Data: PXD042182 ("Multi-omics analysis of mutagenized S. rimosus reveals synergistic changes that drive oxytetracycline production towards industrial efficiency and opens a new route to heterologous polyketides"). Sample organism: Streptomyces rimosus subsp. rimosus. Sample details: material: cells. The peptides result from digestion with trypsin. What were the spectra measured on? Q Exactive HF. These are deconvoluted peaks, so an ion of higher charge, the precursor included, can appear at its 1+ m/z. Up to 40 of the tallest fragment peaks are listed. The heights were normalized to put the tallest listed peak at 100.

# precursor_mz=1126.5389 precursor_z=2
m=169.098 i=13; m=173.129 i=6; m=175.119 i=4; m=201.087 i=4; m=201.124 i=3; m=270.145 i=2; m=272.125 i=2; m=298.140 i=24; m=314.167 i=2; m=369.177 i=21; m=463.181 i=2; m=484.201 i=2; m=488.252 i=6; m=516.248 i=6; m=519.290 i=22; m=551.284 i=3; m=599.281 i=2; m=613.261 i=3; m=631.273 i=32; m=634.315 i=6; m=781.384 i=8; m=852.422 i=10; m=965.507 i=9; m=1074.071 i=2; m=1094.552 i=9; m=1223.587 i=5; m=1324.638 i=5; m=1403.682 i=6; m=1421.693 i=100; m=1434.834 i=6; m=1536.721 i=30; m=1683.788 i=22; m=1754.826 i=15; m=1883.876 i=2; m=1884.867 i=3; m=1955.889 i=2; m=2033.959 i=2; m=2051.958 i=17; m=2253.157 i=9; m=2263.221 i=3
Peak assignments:
  175.119 y1+
  519.290 y5+
  634.315 y6+
  781.384 y7+
  852.422 y8+
  965.507 y9+
  1094.552 y10+
  1223.587 y11+
  1324.638 y12+
  1421.693 y13+
  1536.721 y14+
  1683.788 y15+
  1754.826 y16+
  1883.876 y17+
  2051.958 y19+
  201.124 b2+
  1403.682 y13-H2O+
  2033.959 y19-H2O+
  551.284 b6-H2O+
  173.129 a2+
  169.098 int(PA)
  201.087 int(AE)
  272.125 int(AEA)
  298.140 int(PAE)
  369.177 int(PAEA)
  463.181 int(EAFD)
  516.248 int(PAEAF)
  631.273 int(PAEAFD)
  1884.867 y17+ isotope
Peptide: TVPAEAFDPTEELAFDGSSIR
P(correct): 99%
Chemical formula: C99H150N24O36 | Theoretical neutral mass: 2251.0645 Da | Mass error: -0.5 ppm | Cleavages seen: 15 of 20 | Taxon: Streptomyces rimosus | Order taken from the database: T1-V2, P3-A4, G17-I20